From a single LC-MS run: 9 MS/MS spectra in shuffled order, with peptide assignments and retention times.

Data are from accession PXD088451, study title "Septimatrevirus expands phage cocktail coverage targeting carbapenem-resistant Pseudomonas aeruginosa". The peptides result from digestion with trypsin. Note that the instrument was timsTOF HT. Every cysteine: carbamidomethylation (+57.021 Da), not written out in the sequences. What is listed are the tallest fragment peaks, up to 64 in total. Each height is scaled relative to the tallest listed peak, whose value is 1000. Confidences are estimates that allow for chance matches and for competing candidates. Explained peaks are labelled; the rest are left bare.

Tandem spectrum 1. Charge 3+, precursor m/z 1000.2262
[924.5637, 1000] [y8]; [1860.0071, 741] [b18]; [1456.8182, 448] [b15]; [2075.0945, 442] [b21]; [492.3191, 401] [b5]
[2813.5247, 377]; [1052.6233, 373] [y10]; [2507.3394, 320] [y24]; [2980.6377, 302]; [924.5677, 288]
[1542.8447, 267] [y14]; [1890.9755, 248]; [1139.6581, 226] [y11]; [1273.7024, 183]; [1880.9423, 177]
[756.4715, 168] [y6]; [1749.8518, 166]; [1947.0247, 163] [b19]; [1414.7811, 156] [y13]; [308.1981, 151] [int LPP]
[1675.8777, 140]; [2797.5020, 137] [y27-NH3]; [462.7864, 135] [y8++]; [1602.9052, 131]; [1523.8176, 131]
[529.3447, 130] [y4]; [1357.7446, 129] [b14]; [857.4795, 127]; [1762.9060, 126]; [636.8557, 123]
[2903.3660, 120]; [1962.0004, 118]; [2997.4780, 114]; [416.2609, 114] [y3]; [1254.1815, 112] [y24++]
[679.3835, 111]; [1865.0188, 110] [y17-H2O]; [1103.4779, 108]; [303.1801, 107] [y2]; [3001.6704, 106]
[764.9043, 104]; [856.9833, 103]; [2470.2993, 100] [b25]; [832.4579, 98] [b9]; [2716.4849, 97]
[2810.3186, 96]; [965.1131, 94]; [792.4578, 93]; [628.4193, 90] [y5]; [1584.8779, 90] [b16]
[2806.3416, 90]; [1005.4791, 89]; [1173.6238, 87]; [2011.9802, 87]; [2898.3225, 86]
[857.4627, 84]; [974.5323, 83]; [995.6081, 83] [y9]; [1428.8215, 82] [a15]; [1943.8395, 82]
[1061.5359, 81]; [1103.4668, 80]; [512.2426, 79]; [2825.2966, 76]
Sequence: ALPPLPGDAGQVQLVQQFSGAPAQVLLQR (very high, 99%)
RT (min): 95.6

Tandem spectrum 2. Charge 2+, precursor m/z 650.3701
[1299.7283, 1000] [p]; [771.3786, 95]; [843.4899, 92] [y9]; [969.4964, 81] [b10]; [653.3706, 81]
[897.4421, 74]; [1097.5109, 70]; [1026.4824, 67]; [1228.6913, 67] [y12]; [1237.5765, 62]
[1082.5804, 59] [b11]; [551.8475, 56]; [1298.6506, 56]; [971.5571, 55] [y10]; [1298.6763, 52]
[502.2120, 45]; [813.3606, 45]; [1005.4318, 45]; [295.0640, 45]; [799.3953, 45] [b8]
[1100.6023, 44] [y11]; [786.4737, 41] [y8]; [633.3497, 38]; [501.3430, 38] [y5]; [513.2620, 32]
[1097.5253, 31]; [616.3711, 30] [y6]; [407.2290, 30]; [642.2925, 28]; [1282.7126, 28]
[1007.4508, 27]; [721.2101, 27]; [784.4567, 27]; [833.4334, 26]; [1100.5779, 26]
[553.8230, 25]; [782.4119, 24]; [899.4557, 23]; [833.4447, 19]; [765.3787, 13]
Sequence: AKEQGGLDGLLAK (very high, 99%)
RT (min): 51.9

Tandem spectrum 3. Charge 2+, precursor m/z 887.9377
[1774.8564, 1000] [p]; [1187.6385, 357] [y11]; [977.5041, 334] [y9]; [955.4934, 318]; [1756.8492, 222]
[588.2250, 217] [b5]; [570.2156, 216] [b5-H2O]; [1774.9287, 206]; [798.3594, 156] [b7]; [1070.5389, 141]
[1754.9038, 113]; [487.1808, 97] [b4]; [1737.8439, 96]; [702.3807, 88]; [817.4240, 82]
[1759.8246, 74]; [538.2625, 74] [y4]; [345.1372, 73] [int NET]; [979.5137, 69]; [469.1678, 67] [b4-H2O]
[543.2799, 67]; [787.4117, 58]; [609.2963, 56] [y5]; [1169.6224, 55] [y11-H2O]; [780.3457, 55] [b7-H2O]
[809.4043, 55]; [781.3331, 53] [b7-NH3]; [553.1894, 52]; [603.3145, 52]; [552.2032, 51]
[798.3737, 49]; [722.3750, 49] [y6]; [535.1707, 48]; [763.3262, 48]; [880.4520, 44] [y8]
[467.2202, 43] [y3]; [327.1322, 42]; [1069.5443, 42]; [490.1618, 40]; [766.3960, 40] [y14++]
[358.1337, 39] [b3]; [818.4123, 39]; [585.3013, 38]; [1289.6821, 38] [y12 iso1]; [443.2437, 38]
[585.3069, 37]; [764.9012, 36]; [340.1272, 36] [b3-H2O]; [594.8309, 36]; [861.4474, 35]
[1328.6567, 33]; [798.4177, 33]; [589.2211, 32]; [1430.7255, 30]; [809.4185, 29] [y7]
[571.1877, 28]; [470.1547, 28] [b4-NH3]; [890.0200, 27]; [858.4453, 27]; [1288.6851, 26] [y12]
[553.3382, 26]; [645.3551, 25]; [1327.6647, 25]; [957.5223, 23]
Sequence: ENNETPLPASLAAYER (very high, 99%)
RT (min): 65.3

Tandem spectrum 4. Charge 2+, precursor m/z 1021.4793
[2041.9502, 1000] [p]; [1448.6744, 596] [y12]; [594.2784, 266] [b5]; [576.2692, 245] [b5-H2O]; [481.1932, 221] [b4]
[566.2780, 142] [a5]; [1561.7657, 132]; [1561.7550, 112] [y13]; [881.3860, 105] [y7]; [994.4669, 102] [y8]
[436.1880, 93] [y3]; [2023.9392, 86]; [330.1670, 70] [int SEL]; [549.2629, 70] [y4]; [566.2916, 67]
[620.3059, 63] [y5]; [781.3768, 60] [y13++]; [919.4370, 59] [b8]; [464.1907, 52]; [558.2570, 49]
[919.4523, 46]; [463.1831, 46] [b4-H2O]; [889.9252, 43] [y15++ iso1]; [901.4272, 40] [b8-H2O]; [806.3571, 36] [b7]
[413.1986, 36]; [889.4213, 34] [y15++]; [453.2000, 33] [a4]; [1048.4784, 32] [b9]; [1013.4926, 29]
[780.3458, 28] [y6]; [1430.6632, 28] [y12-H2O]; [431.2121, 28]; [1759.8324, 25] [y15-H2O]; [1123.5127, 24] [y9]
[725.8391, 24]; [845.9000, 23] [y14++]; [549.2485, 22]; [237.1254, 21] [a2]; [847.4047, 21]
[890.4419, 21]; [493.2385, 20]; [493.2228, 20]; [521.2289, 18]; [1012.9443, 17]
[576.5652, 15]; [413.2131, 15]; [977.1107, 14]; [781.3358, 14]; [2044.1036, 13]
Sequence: TYSELPDLEITCAICEK (very high, 99%)
RT (min): 79.3

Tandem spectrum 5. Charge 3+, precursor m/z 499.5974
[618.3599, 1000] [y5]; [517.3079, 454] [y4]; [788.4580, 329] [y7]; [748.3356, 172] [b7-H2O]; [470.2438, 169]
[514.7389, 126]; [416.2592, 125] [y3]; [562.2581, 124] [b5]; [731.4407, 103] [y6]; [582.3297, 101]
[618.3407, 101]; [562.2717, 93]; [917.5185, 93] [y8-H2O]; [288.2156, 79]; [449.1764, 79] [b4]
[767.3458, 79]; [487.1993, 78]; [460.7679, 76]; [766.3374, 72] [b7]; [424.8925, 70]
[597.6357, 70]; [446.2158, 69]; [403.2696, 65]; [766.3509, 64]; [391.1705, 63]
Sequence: ATM[Oxidation]EIFGLTTQLR (very high, 99%)
RT (min): 73.4

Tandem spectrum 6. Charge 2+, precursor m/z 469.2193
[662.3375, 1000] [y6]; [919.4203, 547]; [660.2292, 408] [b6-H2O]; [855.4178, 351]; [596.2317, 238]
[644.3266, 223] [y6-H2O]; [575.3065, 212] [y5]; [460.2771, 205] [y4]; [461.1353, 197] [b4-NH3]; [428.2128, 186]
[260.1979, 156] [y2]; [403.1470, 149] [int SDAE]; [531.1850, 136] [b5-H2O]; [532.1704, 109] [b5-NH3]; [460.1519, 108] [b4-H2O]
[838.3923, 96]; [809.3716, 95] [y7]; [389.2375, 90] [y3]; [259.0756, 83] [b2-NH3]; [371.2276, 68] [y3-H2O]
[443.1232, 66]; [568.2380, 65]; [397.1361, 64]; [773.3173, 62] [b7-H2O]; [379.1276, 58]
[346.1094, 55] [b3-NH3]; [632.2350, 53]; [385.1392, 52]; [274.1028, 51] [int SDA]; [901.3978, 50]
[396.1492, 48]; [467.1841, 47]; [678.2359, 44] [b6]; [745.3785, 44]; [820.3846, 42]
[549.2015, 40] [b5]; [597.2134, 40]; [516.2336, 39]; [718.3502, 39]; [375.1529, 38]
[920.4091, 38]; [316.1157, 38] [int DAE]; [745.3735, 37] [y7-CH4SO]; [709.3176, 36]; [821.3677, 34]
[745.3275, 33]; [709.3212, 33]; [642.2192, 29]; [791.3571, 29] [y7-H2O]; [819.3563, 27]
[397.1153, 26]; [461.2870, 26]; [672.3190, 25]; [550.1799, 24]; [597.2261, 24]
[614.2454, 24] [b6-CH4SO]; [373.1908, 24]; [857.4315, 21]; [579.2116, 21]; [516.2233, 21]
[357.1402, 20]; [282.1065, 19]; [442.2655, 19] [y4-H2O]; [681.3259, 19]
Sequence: QM[Oxidation]SDAELK (very high, 99%)
RT (min): 21.9

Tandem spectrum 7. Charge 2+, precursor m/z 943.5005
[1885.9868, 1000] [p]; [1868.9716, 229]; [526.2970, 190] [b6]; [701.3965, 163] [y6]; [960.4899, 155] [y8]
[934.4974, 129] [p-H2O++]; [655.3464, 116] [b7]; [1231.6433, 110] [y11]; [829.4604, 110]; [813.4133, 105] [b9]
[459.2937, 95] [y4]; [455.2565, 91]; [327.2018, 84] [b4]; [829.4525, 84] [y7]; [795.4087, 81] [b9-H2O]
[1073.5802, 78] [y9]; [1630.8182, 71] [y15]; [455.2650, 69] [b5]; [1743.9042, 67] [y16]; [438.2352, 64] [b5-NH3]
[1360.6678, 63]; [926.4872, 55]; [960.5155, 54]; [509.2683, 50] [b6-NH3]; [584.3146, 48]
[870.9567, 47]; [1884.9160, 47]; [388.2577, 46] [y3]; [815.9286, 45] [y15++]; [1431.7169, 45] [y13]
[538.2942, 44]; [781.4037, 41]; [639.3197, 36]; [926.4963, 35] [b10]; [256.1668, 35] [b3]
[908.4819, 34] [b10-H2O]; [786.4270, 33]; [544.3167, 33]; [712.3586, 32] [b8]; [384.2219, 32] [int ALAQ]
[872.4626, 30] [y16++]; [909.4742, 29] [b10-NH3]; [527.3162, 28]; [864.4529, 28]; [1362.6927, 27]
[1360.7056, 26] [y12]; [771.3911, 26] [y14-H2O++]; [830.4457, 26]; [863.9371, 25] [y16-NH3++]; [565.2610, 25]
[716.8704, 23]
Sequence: AALAQAEGTLMQNQAQLK (very high, 99%)
RT (min): 61.1

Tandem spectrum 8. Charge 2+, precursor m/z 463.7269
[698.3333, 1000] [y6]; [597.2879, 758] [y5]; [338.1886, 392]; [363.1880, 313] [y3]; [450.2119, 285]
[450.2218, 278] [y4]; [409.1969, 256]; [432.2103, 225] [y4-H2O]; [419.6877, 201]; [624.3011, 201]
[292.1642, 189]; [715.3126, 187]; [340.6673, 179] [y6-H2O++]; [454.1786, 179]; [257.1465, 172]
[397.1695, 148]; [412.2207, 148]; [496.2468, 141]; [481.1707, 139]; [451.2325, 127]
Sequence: EVTFSTDK (very high, 99%)
RT (min): 34.8

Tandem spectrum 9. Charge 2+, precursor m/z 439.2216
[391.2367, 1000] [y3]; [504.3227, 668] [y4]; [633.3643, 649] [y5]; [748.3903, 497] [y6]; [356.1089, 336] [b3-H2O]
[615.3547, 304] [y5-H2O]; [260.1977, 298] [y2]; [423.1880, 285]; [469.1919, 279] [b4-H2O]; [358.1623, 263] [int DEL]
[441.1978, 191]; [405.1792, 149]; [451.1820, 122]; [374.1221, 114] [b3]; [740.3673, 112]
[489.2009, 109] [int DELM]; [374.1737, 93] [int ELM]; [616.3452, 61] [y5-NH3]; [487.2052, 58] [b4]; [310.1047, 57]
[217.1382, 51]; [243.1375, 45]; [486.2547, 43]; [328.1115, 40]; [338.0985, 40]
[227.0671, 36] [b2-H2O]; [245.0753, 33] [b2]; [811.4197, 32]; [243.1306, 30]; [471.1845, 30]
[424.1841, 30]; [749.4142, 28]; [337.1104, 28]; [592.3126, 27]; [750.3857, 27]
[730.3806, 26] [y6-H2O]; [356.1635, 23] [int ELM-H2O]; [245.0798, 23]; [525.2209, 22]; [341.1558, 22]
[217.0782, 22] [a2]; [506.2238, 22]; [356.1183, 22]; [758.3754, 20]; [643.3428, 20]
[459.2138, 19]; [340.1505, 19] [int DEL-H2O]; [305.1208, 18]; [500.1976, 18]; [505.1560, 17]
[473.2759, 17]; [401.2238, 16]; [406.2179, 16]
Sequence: EDELMIK (very high, 99%)
RT (min): 46.1